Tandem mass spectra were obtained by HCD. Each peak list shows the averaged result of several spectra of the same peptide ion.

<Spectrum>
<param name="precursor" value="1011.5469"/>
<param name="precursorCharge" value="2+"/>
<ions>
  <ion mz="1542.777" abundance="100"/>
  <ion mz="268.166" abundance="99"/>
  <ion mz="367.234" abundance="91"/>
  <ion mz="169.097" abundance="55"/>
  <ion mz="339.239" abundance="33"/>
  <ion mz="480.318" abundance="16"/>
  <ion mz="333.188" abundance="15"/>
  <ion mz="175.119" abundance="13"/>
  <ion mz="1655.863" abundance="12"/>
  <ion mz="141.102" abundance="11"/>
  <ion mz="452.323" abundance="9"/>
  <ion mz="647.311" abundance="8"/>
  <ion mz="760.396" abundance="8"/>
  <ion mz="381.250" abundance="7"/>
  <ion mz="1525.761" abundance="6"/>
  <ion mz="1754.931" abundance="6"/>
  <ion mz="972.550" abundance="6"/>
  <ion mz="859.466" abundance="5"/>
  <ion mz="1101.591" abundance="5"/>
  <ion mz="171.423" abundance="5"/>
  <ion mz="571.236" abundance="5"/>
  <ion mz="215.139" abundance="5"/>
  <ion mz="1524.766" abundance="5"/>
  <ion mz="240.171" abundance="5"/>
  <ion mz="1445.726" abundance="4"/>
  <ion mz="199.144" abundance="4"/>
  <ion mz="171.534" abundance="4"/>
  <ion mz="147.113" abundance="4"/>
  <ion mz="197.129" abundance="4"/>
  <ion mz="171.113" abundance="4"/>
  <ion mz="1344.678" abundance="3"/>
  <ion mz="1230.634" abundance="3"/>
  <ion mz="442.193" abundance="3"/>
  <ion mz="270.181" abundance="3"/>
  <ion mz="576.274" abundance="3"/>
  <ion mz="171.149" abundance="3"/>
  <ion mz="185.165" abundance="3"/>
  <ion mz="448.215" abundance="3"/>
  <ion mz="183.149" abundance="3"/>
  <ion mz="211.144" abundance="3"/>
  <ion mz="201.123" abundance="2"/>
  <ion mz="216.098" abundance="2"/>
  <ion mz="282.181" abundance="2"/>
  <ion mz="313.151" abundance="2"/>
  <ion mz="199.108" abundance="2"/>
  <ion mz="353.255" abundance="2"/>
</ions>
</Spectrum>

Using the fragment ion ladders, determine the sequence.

For the precursor at m/z 1011.5469 in charge state 2+, the neutral mass is 2021.079 Da.

From a start of water plus a proton (19.018), the y ions read from the C-terminal end:
y1 175.119: +156.101 = R
y3 333.188: +158.069 = maybe A + S, or G + T; order not shown
y4 448.215: +115.027 = D
y5 576.274: +128.059 = Q
y6 647.311: +71.037 = A
y7 760.396: +113.085 = L/I
y8 859.466: +99.070 = V
y9 972.550: +113.084 = L/I
y10 1101.591: +129.041 = E
y11 1230.634: +129.043 = E
y12 1344.678: +114.044 = N
y13 1445.726: +101.048 = T
y14 1542.777: +97.051 = P
y15 1655.863: +113.086 = L/I
y16 1754.931: +99.068 = V
Last y -> MH+ (whole peptide): 267.16 = residues not identified by this step

From a start of one proton (1.007), the b ions read from the N-terminal end:
b2 169.097: +168.090 = maybe A + P; order not shown
b3 268.166: +99.069 = V
b4 367.234: +99.068 = V
b5 480.318: +113.084 = L/I

That gives {168.090}VVLPTNEELVLAQD{158.069}R; these steps do not settle the rest. L = Leu or Ile.

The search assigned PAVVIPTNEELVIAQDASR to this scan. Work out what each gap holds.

PA accounts for the 168.090 gap (calc. 168.090).
AS accounts for the 158.069 gap (calc. 158.069).
Its calculated mass is 2021.079 Da, and the precursor gives 2021.079.

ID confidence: secure
Peaks accounted for:
175.119	y1
333.188	y3
448.215	y4
576.274	y5
647.311	y6
760.396	y7
859.466	y8
972.550	y9
1101.591	y10
1230.634	y11
1344.678	y12
1445.726	y13
1542.777	y14
1655.863	y15
1754.931	y16
169.097	b2
268.166	b3
367.234	b4
480.318	b5
1524.766	y14-H2O
1525.761	y14-NH3
141.102	a2
240.171	a3
339.239	a4
452.323	a5
171.113	int AV
171.149	int VV-CO
183.149	int IP-CO
199.108	int PT
199.144	int VV
211.144	int IP
216.098	int TN
270.181	int AVV
313.151	int PTN
442.193	int PTNE
571.236	int PTNEE